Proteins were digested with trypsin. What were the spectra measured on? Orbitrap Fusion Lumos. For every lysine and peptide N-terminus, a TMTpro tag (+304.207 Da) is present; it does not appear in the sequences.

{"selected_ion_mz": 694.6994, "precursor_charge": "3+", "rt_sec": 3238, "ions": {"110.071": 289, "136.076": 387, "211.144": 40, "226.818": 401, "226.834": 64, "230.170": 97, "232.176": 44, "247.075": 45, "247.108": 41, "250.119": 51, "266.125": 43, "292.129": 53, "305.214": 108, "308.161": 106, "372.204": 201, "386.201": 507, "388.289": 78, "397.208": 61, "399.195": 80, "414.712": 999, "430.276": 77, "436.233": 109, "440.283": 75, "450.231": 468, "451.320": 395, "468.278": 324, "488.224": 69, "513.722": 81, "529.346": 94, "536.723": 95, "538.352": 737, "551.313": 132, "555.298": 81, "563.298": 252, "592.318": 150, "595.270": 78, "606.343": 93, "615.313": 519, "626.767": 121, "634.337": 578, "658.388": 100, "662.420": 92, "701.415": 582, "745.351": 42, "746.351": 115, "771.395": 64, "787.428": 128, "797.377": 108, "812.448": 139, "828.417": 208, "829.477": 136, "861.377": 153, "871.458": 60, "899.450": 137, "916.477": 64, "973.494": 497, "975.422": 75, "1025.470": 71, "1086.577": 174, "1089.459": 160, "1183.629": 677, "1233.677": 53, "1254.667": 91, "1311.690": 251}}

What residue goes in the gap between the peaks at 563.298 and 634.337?
Between the peaks lies a gap of 71.039, matching alanine (A), for which the residue mass is 71.037.

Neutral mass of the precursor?
Result 2081.076 Da; calc: (m/z − 1.00728) × 3.

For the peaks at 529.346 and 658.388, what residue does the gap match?
The match is glutamate (E): gap 129.042, residue mass 129.043.

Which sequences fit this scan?
* EEAHGAPLGEEEVALAR, 99%

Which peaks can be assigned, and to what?
y4+ (430.276); y5+ (529.346); y6+ (658.388); y7+ (787.428); y8+ (916.477); y9+ (973.494); y10+ (1086.577); y11+ (1183.629); y11++ (592.318); y12+ (1254.667); y13+ (1311.690); b2+ (563.298); b3+ (634.337); b4+ (771.395); b4++ (386.201); b5+ (828.417); b5++ (414.712); b6+ (899.450); b6++ (450.231); b8++ (555.298); a3+ (606.343); a6+ (871.458); int PL (211.144); int AHG (266.125); int PLGE (397.208); imm. H (110.071); whole tag (305.214)
Looks chimeric with: YM[Oxidation]MDNNYQYSK, 3+, precursor 694.34. Ions: y1+ (451.320); y2+ (538.352); b2+ (615.313); y3+ (701.415); b3+ (746.351); y4+ (829.477); b4+ (861.377); b5+ (975.422); b6+ (1089.459)